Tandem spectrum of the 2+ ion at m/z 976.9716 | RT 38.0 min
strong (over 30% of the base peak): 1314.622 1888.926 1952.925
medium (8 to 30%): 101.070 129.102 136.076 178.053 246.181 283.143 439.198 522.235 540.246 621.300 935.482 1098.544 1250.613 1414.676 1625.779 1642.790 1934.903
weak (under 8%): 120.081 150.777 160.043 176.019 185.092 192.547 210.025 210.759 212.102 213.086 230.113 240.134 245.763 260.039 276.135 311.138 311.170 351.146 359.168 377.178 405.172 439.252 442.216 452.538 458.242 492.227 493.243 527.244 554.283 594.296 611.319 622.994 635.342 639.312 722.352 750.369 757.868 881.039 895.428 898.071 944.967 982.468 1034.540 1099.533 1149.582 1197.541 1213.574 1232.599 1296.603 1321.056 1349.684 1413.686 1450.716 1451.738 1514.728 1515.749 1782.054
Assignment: YFQTVTDYGKDLM[Oxidation]EKV (confident)
PTMs: oxidation on M13
Chemical formula: C88H133N19O29S
Monoisotopic mass: 1951.9237 Da
Precursor mass error: +2.5 ppm
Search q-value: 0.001
Protein: Apolipoprotein A-II (APOA2, P02652)
Protein positions: 37-52
Species: Homo sapiens
Measured neutral mass: 1951.929 Da
Peak identities:
* 101.070 = immonium Q
* 120.081 = immonium F
* 136.076 = immonium Y
* 212.102 = internal QT-H2O
* 230.113 = internal QT
* 246.181 = y2
* 276.135 = internal FQ
* 283.143 = a2
* 311.138 = b2
* 359.168 = internal FQT-H2O
* 377.178 = internal FQT
* 439.198 = b3
* 522.235 = b4-H2O
* 540.246 = b4
* 611.319 = a5
* 621.300 = b5-H2O
* 635.342 = y5
* 639.312 = b5
* 722.352 = b6-H2O
* 750.369 = y6
* 757.868 = y13++
* 895.428 = y15++
* 935.482 = y8
* 944.967 = prec-CH4SO++
* 1098.544 = y9
* 1149.582 = y10-CH4SO
* 1213.574 = y10
* 1296.603 = y11-H2O
* 1314.622 = y11
* 1349.684 = y12-CH4SO
* 1413.686 = y12
* 1514.728 = y13
* 1625.779 = y14-NH3
* 1642.790 = y14
* 1952.925 = prec

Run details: Sample organism: Homo sapiens. Serum from patients with biopsy-confirmed metabolic dysfunction-associated steatotic liver disease (MASLD) and matched healthy controls was profiled by untargeted low molecular weight proteomics and peptidomics. The goal was to find circulating peptides, especially oxidised apolipoprotein fragments, that distinguish MASLD from controls and relate to disease stage and metabolic features. Experimental condition: material: serum. The samples were not digested with a protease. Measured on Q Exactive.